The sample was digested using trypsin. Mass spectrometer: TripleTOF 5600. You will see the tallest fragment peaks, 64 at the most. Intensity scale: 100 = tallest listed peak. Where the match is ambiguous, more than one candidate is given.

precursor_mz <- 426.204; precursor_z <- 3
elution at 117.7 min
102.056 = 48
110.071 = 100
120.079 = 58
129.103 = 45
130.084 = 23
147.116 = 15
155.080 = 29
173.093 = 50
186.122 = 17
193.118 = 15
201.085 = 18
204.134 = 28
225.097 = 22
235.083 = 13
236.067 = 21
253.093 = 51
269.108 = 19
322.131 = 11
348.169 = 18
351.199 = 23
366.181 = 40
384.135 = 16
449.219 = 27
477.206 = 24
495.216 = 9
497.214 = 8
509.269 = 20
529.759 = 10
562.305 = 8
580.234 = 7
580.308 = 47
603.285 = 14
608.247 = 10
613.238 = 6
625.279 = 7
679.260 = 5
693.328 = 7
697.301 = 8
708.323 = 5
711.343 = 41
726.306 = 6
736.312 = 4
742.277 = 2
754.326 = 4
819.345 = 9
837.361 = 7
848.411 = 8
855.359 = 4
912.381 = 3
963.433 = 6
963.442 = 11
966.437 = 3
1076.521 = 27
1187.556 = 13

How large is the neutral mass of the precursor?
First m/z − 1.00728, then × 3: 1275.590 Da.

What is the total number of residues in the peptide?
12 amino acid residues.

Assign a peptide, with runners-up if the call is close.
AELDHMAGTFGK
How sure: 0.99

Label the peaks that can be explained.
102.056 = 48 [imm. E]
110.071 = 100 [imm. H]
120.079 = 58 [imm. F]
129.103 = 45 [y1-18]
130.084 = 23 [none]
147.116 = 15 [none]
155.080 = 29 [none]
173.093 = 50 [a2]
186.122 = 17 [y2-18]
193.118 = 15 [none]
201.085 = 18 [b2]
204.134 = 28 [y2]
225.097 = 22 [DH-28 internal]
235.083 = 13 [none]
236.067 = 21 [none]
253.093 = 51 [DH internal]
269.108 = 19 [HM internal]
322.131 = 11 [none]
348.169 = 18 [none]
351.199 = 23 [y3]
366.181 = 40 [none]
384.135 = 16 [DHM internal]
449.219 = 27 [none]
477.206 = 24 [none]
495.216 = 9 [ELDH internal]
497.214 = 8 [LDHM internal]
509.269 = 20 [y5]
529.759 = 10 [y10-18^2]
562.305 = 8 [y6-18]
580.234 = 7 [none]
580.308 = 47 [y6]
603.285 = 14 [y11^2]
608.247 = 10 [none]
613.238 = 6 [none]
625.279 = 7 [none]
679.260 = 5 [none]
693.328 = 7 [y7-18]
697.301 = 8 [b6]
708.323 = 5 [none]
711.343 = 41 [y7]
726.306 = 6 [none]
736.312 = 4 [none]
742.277 = 2 [none]
754.326 = 4 [none]
819.345 = 9 [none]
837.361 = 7 [none]
848.411 = 8 [y8]
855.359 = 4 [none]
912.381 = 3 [none]
963.433 = 6 [y9]
963.442 = 11 [none]
966.437 = 3 [none]
1076.521 = 27 [y10]
1187.556 = 13 [y11-18]

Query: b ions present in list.
b2 and b6.

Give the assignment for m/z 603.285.
You are looking at y11^2 at m/z 603.285, which corresponds to the last 11 residues (ELDHMAGTFGK), charge 2+.

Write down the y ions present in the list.
y2, y3, y5, y6, y7, y8, y9, y10 and y11.